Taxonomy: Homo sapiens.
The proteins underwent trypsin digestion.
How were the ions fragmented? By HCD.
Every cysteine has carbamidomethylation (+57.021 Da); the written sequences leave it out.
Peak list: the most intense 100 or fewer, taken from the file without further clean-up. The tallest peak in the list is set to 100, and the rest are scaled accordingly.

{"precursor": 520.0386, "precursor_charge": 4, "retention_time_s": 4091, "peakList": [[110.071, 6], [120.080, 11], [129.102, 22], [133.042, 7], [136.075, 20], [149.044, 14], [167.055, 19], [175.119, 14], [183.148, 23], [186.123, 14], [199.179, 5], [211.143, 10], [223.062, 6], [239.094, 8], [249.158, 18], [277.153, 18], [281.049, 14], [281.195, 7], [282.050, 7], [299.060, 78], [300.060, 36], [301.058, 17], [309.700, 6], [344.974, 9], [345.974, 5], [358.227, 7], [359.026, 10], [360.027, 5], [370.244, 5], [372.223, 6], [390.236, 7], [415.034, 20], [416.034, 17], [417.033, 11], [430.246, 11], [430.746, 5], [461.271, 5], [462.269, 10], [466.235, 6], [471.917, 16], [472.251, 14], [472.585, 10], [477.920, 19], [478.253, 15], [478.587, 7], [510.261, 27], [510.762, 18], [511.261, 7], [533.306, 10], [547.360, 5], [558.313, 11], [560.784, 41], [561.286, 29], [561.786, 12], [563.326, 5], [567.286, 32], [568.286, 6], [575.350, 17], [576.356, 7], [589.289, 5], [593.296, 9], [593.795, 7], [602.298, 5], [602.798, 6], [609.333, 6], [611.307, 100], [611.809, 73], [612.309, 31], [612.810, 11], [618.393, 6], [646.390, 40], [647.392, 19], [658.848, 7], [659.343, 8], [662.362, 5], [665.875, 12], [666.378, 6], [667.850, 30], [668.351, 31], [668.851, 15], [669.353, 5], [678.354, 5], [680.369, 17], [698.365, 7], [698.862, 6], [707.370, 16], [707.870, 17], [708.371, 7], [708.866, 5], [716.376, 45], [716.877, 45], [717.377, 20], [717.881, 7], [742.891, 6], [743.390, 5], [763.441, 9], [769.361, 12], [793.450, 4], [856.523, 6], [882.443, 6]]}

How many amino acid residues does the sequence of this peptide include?
It has 18 residues.

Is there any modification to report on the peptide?
No, nothing to report.

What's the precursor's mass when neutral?
Applying (m/z − 1.00728) × 4 yields 2076.125 Da.

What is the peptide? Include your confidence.
GKLYLAPLTTCGNLPFRR (99%)

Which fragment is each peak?
F immonium: 120.080
C(cam) immonium: 133.042
Y immonium: 136.075
y1: 175.119
internal PL-CO: 183.148
b2: 186.123
internal PL: 211.143
internal LY-CO: 249.158
internal LY: 277.153
b3-H2O: 281.195
b7++: 372.223
internal LYL: 390.236
y7++: 430.246
y7++ iso1: 430.746
internal LYLA: 461.271
b4: 462.269
internal NLPF: 472.251
y12+++: 477.920
y12+++ iso1: 478.253
y12+++ iso2: 478.587
y8++: 510.261
y8++ iso1: 510.762
y8++ iso2: 511.261
a5: 547.360
y4-NH3: 558.313
y9++: 560.784
y9++ iso1: 561.286
y9++ iso2: 561.786
b5: 575.350
b5 iso1: 576.356
y10-H2O++: 602.298
y10-NH3++: 602.798
y10++: 611.307
y10++ iso1: 611.809
y10++ iso2: 612.309
y10++ iso3: 612.810
a6: 618.393
b6: 646.390
b6 iso1: 647.392
y11-H2O++: 658.848
y11-H2O++ iso1: 659.343
y11++: 667.850
y11++ iso1: 668.351
y11++ iso2: 668.851
y11++ iso3: 669.353
y12-H2O++: 707.370
y12-H2O++ iso1: 707.870
y12-H2O++ iso2: 708.371
y12++: 716.376
y12++ iso1: 716.877
y12++ iso2: 717.377
y12++ iso3: 717.881
b14-H2O++: 742.891
b14-H2O++ iso1: 743.390
b8: 856.523

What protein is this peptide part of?
tRNA-dihydrouridine(47) synthase [NAD(P)(+)]-like (DUS3L, Q96G46), residues 305 to 322.